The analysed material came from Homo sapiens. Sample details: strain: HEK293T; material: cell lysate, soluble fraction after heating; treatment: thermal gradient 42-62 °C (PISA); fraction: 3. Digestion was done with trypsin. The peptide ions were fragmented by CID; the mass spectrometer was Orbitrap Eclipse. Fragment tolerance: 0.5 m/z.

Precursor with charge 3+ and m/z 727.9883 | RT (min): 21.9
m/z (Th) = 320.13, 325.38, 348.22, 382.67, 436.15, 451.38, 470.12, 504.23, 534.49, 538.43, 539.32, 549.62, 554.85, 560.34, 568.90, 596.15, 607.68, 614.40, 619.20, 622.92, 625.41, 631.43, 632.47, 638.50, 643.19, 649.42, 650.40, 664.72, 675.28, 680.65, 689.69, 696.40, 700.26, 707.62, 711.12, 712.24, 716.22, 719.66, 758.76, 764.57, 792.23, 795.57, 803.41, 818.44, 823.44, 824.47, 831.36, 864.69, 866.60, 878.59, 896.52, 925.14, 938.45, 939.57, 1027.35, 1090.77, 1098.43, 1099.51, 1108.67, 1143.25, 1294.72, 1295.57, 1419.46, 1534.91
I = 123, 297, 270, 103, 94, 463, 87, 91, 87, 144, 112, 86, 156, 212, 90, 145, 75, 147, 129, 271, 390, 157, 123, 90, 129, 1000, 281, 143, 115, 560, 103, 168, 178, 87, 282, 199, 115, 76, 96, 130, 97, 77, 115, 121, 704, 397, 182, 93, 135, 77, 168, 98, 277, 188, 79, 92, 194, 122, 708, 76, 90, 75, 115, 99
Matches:
* (tmtpro)-SDC(cam)GVDC(cam)C(cam)C(cam)DPTK(tmtpro) (0.99)
Chemical formula: C73[13C]14H142N20[15N]4O32S4
Calculated mass: 2180.9456 Da
Precursor error: -1.2 ppm
Share of listed intensity explained: 46%
From protein: Chromosome-associated kinesin KIF4A (KIF4A, O95239)
Taxon: Homo sapiens
Precursor neutral mass: 2180.943 Da
Residues whose order the peaks leave open: S1-V5, P11-T12
Identified fragments: y3++ (325.38), y1 (451.38), b7++ (549.62), y7++ (622.92), y3-H2O (631.43), y3 (649.42), y3 iso1 (650.40), y8++ (680.65), a4 (696.40), y4 (764.57), a5 (795.57), b5 (823.44), b5 iso1 (824.47), b12++ (866.60), b6 (938.45), b6 iso1 (939.57), b7 (1098.43), b7 iso1 (1099.51)